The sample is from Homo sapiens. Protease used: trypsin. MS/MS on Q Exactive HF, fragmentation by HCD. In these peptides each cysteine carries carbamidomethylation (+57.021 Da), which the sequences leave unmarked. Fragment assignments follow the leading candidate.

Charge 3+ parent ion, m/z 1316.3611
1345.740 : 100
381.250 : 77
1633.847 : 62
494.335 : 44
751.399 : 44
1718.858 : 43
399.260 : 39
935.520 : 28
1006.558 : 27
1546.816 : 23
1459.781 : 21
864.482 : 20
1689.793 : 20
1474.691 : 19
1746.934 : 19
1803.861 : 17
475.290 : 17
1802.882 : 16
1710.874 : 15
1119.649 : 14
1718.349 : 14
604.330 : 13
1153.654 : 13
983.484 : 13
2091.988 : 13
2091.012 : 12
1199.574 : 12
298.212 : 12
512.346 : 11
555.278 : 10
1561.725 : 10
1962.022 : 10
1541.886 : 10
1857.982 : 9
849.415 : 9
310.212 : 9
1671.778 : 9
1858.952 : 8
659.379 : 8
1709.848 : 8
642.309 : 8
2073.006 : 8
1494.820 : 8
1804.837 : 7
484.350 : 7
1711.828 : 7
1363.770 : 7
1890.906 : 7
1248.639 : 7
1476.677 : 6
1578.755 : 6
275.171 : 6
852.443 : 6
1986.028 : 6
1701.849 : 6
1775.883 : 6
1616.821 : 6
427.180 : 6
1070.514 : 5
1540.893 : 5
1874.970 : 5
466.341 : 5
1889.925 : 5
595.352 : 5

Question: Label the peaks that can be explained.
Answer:
275.171,y2
298.212,b3
381.250,b4-18
399.260,b4
427.180,internal PEAE
475.290,y4
484.350,a5
494.335,b5-18
512.346,b5
555.278,internal PEAEK
604.330,y5
642.309,internal PEAEKS
751.399,y6
864.482,y7
935.520,y8
1006.558,y9
1119.649,y10
1153.654,b11
1345.740,y12
1363.770,b13
1459.781,y13
1494.820,b14
1546.816,y14
1616.821,y15-17
1633.847,y15
1709.848,y31-17^2+
1718.349,y31^2+
1718.858,y31^2+ iso1
1746.934,y16
1857.982,b17
1874.970,y17
1962.022,y18
1986.028,b18

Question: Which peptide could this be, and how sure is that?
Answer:
1. ALLTIPEAEKSPLMSEFQSQISSNPELAAIFESIQK (0.99)

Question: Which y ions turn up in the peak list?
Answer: y2, y4, y5, y6, y7, y8, y9, y10, y12, y13, y14, y15, y16, y17, y18 and y31.

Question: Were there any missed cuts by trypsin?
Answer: 1 skipped, after K10.

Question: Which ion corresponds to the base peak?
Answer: At m/z 1345.740: y12, corresponding to the last 12 residues (PELAAIFESIQK), charge 1+.

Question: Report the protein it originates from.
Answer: Cullin-associated NEDD8-dissociated protein 1 (CAND1, Q86VP6), residues 1182 to 1217.